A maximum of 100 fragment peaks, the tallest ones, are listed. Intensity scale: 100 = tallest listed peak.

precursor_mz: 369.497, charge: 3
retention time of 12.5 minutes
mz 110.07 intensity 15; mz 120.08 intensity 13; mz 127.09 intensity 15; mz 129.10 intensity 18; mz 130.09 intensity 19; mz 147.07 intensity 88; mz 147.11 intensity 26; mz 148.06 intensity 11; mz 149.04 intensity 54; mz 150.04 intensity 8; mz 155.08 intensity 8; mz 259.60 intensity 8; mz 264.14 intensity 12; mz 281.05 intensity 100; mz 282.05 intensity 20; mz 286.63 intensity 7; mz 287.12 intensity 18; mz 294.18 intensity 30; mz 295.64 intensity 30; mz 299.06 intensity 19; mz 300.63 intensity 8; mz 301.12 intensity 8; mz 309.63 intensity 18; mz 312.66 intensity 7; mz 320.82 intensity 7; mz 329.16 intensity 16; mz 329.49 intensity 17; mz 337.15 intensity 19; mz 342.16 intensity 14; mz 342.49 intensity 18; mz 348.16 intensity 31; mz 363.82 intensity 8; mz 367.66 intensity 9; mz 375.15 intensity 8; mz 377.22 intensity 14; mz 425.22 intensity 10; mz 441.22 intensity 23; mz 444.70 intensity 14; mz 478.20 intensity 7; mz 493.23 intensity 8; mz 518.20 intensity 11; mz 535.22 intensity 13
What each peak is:
348.16: prec-CH4SO³⁺
294.18: y2
147.11: y1
130.09: y1-NH3
129.10: y1-H2O
110.07: Imm-H
127.09: a2
535.22: b5
120.08: Imm-F
518.20: b5-NH3
425.22: y3
259.60: b5-NH3²⁺
363.82: prec-NH3³⁺
155.08: b2
478.20: internal-PHQD
286.63: y4²⁺
Possible sequences:
1) GPHQDM(ox)MFK [uncertain]
2) GPHQDMM(ox)FK [uncertain]
The peaks do not settle the modification site.
Source protein: Periplasmic chaperone Spy (spy, Q8XDZ4); Protein positions: 45-53; Species: Escherichia coli

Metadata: The analysed material came from Escherichia coli. Proteins were cut into peptides with trypsin. The instrument was Orbitrap Astral.